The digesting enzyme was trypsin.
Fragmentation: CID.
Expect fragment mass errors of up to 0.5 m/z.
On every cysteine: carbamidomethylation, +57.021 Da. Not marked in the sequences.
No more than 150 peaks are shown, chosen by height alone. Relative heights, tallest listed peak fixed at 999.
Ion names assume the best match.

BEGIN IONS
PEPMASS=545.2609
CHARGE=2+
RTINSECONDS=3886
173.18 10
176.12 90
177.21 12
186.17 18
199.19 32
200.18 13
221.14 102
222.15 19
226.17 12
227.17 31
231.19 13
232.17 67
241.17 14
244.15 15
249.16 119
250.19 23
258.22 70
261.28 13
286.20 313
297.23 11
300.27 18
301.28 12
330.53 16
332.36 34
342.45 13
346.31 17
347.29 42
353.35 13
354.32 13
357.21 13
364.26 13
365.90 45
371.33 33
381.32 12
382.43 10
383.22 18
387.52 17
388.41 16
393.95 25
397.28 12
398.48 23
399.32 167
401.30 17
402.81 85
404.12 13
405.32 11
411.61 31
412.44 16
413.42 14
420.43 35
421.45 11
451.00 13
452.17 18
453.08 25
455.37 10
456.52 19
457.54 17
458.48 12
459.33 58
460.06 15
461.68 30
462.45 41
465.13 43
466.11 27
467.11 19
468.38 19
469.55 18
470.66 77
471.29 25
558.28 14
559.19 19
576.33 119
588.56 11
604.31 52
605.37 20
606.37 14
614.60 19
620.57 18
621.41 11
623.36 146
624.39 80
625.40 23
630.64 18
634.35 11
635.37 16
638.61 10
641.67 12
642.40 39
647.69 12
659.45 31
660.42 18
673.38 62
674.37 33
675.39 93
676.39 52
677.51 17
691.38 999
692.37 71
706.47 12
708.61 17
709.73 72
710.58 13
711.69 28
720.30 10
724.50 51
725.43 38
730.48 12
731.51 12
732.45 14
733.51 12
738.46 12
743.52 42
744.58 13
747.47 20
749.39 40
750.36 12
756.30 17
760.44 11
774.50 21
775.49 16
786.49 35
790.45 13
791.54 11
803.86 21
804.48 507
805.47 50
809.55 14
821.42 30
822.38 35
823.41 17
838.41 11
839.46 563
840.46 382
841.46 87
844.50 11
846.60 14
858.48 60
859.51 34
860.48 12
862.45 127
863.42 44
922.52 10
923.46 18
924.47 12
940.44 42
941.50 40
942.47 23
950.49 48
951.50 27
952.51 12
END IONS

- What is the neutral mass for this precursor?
  (m/z − 1.00728) × 2 = 1088.507 Da.

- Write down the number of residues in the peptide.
  10 amino acid residues.

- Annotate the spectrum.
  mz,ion
232.17,y2 +GR
347.29,y3 +D
576.33,y5 +QT
691.38,y6 +D
804.48,y7 +I
402.81,y7++
459.33,y8++ +L
286.20,b3 +DGL
399.32,b4 +I
642.40,b6 +DQ
743.52,b7 +T
858.48,b8 +D
673.38,y6-H2O
786.49,y7-H2O
258.22,a3
371.33,a4
692.37,y6 13C
744.58,b7 13C
805.47,y7 13C
859.51,b8 13C

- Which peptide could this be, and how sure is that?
  DGLIDQTDGR
Probability correct: 0.99

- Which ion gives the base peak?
  The signal at m/z 691.38 corresponds to y6, namely the last 6 residues (DQTDGR), charge 1+.

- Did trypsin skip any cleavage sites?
  The peptide contains none.

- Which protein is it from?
  Transcriptional regulator (B9G79_06345, A0A1Z3N6W0, Bdellovibrio bacteriovorus), residues 207 to 216.

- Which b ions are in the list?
  b3, b4, b6, b7 and b8.